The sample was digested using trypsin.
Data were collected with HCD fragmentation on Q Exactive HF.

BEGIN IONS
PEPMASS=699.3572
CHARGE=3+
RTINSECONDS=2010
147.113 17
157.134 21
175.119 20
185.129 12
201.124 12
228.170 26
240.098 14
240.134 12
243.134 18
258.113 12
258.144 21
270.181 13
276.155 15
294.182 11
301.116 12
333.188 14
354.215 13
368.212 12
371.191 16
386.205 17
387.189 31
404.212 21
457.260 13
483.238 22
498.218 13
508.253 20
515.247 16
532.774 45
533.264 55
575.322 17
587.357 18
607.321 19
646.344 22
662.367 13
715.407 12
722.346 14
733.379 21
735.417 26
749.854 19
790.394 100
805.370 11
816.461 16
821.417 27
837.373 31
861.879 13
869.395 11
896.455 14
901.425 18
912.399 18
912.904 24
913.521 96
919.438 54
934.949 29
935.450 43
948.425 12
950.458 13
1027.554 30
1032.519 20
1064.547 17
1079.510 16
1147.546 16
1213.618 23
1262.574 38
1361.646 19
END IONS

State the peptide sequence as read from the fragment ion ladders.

A neutral mass of 2095.050 Da follows from the precursor at m/z 699.3572 with charge 3+.

y-ion ladder, read starting at the C-terminus, from H2O plus a proton (19.018):
y1 147.113: +128.095 = K
y2 276.155: +129.042 = E
y3 404.212: +128.057 = Q
y4 533.264: +129.052 = E
y5 646.344: +113.080 = L/I
y6 733.379: +87.035 = S
y7 790.394: +57.015 = G
y8 919.438: +129.044 = E
y9 1032.519: +113.081 = L/I
y10 1147.546: +115.027 = D
y11 1262.574: +115.028 = D
y12 1361.646: +99.072 = V
What is left from the last y ion to MH+: 734.41 = an unassigned stretch

b series, read from the N-terminus, starting from a proton (1.007):
b2 228.170: +227.163 = possibly K + V
b? 735.417: +507.247 = an unassigned stretch
b? 1064.547: +329.130 = an unassigned stretch

Together the steps give {227.163}{507.247}VDDLEGSLEQEK, with each open stretch written as its mass. L = Leu or Ile.

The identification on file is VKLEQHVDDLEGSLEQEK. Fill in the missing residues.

VK accounts for the 227.163 gap (calc. 227.163).
LEQH accounts for the 507.247 gap (calc. 507.244).
Total: 2095.043 Da calculated, 2095.050 Da from the precursor.

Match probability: 99%
Annotated peaks: y1 (147.113), int(SL) (201.124), b2 (228.170), int(LE) (243.134), y2-H2O (258.144), y2 (276.155), b6++ (368.212), int(LEQ) (371.191), y3-H2O (386.205), y3-NH3 (387.189), y3 (404.212), y9-NH3++ (508.253), y4-H2O (515.247), b9++ (532.774), y4 (533.264), y5 (646.344), y6 (733.379), b6 (735.417), y13++ (749.854), y7 (790.394), y14-NH3++ (805.370), b7-H2O (816.461), y15-H2O++ (869.395), y8-H2O (901.425), y8 (919.438), y16++ (934.949), y16++ isotope (935.450), y9 (1032.519), b9 (1064.547), y10 (1147.546), y11 (1262.574), y12 (1361.646)